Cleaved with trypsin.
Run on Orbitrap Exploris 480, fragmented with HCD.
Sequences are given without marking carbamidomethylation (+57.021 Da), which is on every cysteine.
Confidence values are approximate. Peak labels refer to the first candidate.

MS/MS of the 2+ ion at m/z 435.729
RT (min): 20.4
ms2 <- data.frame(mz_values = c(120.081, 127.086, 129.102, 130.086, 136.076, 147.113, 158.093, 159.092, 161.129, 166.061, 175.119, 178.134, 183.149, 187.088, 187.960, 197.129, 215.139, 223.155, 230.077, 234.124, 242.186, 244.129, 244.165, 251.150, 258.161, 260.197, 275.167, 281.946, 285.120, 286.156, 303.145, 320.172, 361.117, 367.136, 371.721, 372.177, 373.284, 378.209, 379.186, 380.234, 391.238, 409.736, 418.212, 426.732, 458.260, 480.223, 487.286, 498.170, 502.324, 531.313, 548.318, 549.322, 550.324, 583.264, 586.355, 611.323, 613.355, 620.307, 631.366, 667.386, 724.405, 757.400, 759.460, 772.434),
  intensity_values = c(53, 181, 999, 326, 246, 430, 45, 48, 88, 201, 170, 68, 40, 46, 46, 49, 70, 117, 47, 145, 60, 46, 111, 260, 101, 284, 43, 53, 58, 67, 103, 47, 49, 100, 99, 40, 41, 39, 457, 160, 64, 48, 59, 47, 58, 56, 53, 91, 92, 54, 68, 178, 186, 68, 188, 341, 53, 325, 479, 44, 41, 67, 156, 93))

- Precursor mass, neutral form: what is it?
  That works out to 869.443 Da: (m/z − 1.00728) × 2.

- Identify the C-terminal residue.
  Lysine [K].

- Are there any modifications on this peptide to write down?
  None.

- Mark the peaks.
  y1-H2O+ = 129.102, y1-NH3+ = 130.086, y1+ = 147.113, a2+ = 223.155, int GGD = 230.077, y2-H2O+ = 242.186, b2+ = 251.150, y2+ = 260.197, int GGDM = 361.117, int HGGD = 367.136, y7++ = 379.186, y3+ = 391.238, b5+ = 480.223, y6+ = 620.307

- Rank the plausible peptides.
  LHGGDMLK
Probability: 99%

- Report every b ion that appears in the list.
  b2 and b5.

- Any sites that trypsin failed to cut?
  Count: 0.

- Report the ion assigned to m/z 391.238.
  m/z 391.238 corresponds to y3+, i.e. the last 3 residues (MLK), charge 1+.